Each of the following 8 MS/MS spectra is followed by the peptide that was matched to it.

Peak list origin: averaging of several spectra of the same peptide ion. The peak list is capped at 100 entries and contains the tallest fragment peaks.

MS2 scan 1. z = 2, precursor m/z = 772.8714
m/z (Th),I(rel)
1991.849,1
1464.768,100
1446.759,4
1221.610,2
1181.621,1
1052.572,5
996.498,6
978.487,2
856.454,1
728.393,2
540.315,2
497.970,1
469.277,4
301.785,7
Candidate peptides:
  S[Phospho]PVEPVQSTAPQPK	0.90
Ions assigned: [(469.277, "y4"), (540.315, "y5"), (728.393, "y7"), (856.454, "y8"), (978.487, "b10-H3PO4"), (1052.572, "y10"), (1181.621, "y11")]

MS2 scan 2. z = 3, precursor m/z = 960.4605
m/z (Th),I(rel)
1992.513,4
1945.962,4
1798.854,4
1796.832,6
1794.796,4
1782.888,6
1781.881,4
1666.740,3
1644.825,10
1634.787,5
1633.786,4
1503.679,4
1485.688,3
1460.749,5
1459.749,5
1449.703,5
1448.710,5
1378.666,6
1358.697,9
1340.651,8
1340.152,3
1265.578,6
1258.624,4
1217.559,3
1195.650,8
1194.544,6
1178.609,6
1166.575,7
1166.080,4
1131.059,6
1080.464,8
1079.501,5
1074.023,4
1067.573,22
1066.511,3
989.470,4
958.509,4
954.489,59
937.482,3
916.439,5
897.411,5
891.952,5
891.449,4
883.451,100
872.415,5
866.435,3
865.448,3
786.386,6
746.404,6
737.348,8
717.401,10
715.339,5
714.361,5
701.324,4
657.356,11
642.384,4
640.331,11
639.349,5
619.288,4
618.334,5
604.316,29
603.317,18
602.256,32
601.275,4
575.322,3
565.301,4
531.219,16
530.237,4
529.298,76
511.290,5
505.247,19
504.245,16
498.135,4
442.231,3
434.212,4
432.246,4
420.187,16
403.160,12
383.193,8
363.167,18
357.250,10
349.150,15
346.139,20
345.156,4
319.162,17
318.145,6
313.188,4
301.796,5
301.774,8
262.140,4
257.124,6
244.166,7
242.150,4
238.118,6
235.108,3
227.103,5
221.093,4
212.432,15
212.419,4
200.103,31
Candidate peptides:
  QAYGQALAMYHGQ[Deamidated]TYQIAPEQPLGDK	0.99
Ions assigned: [(200.103, "b2"), (221.093, "int YG"), (227.103, "int PE"), (235.108, "int AY"), (242.150, "int QI"), (257.124, "int GQA"), (262.140, "y2"), (313.188, "int QAL"), (319.162, "y3"), (345.156, "b3-H2O"), (346.139, "b3-NH3"), (349.150, "int YGQ"), (363.167, "b3"), (383.193, "int PLGD"), (403.160, "b4-NH3"), (420.187, "b4"), (432.246, "y4"), (442.231, "y8^2"), (511.290, "y5-H2O"), (529.298, "y5"), (530.237, "b5-H2O"), (531.219, "b5-NH3"), (565.301, "int PEQPL"), (601.275, "b6-H2O"), (602.256, "b6-NH3"), (619.288, "b6"), (639.349, "y6-H2O"), (640.331, "y6-NH3"), (657.356, "y6"), (714.361, "b7-H2O"), (715.339, "b7-NH3"), (865.448, "y8-H2O"), (866.435, "y8-NH3"), (883.451, "y8"), (891.952, "y16^2"), (916.439, "b9-H2O"), (954.489, "y9"), (1067.573, "y10"), (1079.501, "b10-H2O"), (1131.059, "y20^2"), (1166.575, "y21^2"), (1178.609, "y11-NH3"), (1195.650, "y11"), (1217.559, "b11-NH3"), (1340.651, "y24^2"), (1358.697, "y12"), (1459.749, "y13"), (1460.749, "y13 13C"), (1503.679, "b14-H2O"), (1666.740, "b15-H2O"), (1782.888, "y16"), (1794.796, "b16-H2O"), (1945.962, "y17")]

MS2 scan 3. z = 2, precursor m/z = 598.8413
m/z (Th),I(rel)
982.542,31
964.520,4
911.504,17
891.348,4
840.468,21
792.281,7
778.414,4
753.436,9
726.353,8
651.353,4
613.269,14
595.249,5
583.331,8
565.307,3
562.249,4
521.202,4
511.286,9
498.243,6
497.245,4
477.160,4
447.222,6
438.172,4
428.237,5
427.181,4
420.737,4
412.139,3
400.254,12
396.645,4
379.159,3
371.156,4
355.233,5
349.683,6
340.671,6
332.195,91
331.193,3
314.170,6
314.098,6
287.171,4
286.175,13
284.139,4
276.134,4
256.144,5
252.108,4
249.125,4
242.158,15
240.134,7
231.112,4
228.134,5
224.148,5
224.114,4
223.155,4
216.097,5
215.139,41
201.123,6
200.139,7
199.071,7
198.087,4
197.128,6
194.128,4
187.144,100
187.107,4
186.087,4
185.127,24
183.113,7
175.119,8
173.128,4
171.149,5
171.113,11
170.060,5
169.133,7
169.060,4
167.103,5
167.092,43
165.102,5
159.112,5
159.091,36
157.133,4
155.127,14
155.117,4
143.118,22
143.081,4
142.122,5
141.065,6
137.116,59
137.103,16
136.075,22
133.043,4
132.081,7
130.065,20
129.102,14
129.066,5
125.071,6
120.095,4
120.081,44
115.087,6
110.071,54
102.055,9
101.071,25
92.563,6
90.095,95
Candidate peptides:
  TLAASGIK[Label:13C(6)15N(2)]DFR[Label:13C(6)15N(4)]	0.99
Ions assigned: [(120.081, "Imm-F"), (185.127, "y1"), (187.144, "a2"), (197.128, "b2-H2O"), (198.087, "int ASG-H2O"), (215.139, "b2"), (216.097, "int ASG"), (286.175, "b3"), (332.195, "y2"), (420.737, "y7^2"), (447.222, "y3"), (583.331, "y4"), (753.436, "y6"), (840.468, "y7"), (911.504, "y8"), (982.542, "y9")]

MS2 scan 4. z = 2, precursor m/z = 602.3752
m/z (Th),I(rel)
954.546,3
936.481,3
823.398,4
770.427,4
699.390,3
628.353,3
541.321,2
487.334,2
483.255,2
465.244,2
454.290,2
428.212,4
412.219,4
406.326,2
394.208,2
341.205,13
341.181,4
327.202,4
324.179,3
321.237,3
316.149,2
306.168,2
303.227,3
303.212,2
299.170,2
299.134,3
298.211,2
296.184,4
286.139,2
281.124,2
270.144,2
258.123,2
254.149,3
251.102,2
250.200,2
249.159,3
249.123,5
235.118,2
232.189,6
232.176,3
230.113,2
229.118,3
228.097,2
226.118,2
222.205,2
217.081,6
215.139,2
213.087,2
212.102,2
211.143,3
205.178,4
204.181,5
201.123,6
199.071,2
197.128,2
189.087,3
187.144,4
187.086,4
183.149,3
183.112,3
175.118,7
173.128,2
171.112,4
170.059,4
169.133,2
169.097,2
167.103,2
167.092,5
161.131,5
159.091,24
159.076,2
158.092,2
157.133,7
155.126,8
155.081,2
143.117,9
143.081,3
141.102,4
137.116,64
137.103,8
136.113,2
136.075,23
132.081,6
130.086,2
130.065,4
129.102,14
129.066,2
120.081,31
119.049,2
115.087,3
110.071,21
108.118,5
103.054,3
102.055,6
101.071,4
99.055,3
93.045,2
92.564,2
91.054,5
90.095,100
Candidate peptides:
  K[Label:13C(6)15N(2)]LAIAASSLWK[Label:13C(6)15N(2)]	0.90
Ions assigned: [(137.116, "y1-H2O"), (155.126, "y1"), (159.091, "Imm-W"), (222.205, "a2"), (232.189, "b2-H2O"), (250.200, "b2"), (303.227, "b3-H2O"), (306.168, "y5-NH3^2"), (321.237, "b3"), (324.179, "y2-NH3"), (341.205, "y2"), (454.290, "y3"), (541.321, "y4"), (628.353, "y5"), (699.390, "y6"), (770.427, "y7"), (954.546, "y9")]

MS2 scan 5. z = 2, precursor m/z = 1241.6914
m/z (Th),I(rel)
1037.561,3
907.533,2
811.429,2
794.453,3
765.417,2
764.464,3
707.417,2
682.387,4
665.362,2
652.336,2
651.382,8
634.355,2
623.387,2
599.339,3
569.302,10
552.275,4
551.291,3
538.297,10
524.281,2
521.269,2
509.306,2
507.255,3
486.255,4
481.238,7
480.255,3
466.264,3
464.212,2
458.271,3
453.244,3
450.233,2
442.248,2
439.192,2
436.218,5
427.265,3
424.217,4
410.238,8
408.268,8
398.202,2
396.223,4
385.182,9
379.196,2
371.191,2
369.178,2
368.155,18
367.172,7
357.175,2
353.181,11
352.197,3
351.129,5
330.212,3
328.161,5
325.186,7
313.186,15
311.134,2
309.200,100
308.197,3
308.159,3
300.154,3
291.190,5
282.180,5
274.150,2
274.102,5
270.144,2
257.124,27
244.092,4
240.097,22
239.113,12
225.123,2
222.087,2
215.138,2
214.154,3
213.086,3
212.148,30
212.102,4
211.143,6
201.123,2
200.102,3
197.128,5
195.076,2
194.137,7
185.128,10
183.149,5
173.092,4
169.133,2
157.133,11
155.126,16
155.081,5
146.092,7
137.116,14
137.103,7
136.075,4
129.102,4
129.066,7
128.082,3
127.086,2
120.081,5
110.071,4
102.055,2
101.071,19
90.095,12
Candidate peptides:
  AIQQQIENPLAQQILSGELVPGK[Label:13C(6)15N(2)]	0.99
Ions assigned: [(101.071, "Imm-Q"), (102.055, "Imm-E"), (137.116, "y1-H2O"), (155.126, "y1"), (157.133, "a2"), (185.128, "b2"), (194.137, "y2-H2O"), (212.148, "y2"), (274.102, "int SGE"), (282.180, "int PLA"), (291.190, "y3-H2O"), (300.154, "int GEL"), (309.200, "y3"), (313.186, "b3"), (325.186, "int NPL"), (328.161, "int AQQ"), (353.181, "int QIE-H2O"), (357.175, "int IEN"), (371.191, "int QIE"), (385.182, "int QQQ"), (396.223, "int NPLA"), (408.268, "y4"), (410.238, "int PLAQ"), (424.217, "b4-NH3"), (538.297, "int PLAQQ"), (551.291, "b5-H2O"), (552.275, "b5-NH3"), (569.302, "b5"), (651.382, "int PLAQQI"), (665.362, "b6-NH3"), (682.387, "b6"), (707.417, "y7"), (794.453, "y8"), (811.429, "b7"), (907.533, "y9")]

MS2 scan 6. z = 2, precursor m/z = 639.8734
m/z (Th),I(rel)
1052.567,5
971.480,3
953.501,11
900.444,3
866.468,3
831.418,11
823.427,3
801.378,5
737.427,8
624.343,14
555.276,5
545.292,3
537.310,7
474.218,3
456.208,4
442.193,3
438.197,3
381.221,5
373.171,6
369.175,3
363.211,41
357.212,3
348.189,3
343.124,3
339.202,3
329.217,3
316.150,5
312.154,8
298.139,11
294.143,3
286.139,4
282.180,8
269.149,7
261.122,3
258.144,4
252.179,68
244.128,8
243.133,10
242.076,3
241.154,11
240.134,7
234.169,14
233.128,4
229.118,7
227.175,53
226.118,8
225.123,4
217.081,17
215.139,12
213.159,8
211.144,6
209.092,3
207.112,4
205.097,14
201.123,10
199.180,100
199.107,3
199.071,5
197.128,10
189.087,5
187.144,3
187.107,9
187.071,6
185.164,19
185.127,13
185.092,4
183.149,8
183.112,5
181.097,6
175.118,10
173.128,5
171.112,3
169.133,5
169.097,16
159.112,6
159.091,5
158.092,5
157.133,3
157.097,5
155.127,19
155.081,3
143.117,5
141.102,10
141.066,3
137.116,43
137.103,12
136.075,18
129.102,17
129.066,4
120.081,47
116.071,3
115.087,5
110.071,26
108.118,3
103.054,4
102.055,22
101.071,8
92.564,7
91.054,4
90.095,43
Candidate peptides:
  LLVSELSGVEPK[Label:13C(6)15N(2)]	0.99
Ions assigned: [(102.055, "Imm-E"), (137.116, "y1-H2O"), (155.127, "y1"), (199.180, "a2"), (226.118, "int SGV-H2O"), (227.175, "b2"), (234.169, "y2-H2O"), (240.134, "int LSG-H2O"), (244.128, "int SGV"), (252.179, "y2"), (258.144, "int LSG"), (286.139, "int GVE"), (298.139, "int VSE-H2O"), (316.150, "int VSE"), (357.212, "int LSGV"), (363.211, "y3-H2O"), (373.171, "int SGVE"), (381.221, "y3"), (537.310, "y5"), (624.343, "y6"), (737.427, "y7"), (866.468, "y8"), (953.501, "y9"), (1052.567, "y10")]

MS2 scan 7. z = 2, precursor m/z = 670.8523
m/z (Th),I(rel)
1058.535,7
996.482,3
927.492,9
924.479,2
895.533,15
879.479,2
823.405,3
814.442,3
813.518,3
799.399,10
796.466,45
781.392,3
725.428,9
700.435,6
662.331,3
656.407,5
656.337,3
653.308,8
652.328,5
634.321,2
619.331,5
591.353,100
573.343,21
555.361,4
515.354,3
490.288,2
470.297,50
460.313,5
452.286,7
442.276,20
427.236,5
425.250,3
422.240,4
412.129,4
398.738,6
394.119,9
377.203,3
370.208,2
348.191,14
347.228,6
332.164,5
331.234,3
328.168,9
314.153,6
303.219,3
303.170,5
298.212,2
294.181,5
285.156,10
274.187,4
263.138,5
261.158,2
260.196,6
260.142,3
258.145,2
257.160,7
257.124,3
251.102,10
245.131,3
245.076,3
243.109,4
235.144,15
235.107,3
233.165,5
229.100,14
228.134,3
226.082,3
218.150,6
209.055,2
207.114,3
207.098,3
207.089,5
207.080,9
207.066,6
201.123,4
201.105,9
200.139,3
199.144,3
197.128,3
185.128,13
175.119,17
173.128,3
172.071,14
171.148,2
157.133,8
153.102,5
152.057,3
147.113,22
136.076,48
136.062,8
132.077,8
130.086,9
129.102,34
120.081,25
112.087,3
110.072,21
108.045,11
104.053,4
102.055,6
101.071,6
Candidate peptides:
  LAYVAS[Phospho]TLPAVR	0.98
Ions assigned: [(112.087, "Imm-R-NH3"), (136.076, "Imm-Y"), (157.133, "a2"), (175.119, "y1"), (185.128, "b2"), (257.160, "y2-NH3"), (274.187, "y2"), (348.191, "b3"), (398.738, "y8-H3PO4^2"), (425.250, "y4-NH3"), (442.276, "y4"), (555.361, "y5"), (656.407, "y6"), (725.428, "y7-H3PO4"), (796.466, "y8-H3PO4"), (823.405, "y7"), (895.533, "y9-H3PO4"), (996.482, "b9")]

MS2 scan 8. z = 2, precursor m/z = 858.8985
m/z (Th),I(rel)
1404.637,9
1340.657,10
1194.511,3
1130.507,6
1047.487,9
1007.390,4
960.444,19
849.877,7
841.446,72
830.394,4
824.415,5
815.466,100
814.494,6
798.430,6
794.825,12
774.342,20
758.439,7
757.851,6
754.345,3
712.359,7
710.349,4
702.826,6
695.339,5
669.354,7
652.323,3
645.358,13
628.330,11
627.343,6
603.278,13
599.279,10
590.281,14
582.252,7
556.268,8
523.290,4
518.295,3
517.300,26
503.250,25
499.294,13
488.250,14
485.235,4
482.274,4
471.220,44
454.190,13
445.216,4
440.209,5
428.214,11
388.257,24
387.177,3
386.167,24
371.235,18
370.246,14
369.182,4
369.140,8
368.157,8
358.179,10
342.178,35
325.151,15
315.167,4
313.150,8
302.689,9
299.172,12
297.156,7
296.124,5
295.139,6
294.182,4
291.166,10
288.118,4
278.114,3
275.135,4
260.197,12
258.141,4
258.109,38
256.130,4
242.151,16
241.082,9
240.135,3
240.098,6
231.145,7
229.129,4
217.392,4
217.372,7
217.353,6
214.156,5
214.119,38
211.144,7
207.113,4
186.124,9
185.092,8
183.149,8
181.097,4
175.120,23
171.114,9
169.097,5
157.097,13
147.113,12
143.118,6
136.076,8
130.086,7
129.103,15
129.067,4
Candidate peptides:
  SPQPLM[Oxidation]SPAW[Oxidation]SPDGSK	0.98
Ions assigned: [(129.103, "y1-H2O"), (130.086, "y1-NH3"), (147.113, "y1"), (157.097, "a2"), (185.092, "b2"), (291.166, "y3"), (295.139, "b3-H2O"), (296.124, "b3-NH3"), (313.150, "b3"), (485.235, "y5-H2O"), (503.250, "y5"), (523.290, "b5"), (590.281, "y6"), (652.323, "b6-H2O"), (702.826, "y13^2"), (757.851, "y14-H2O^2"), (774.342, "y7-H2O"), (849.877, "p-H2O^2"), (960.444, "y9"), (1047.487, "y10"), (1130.507, "y11-CH4SO"), (1194.511, "y11"), (1340.657, "y13-CH4SO"), (1404.637, "y13")]

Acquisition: The sample comes from Escherichia coli. Fragmentation = HCD.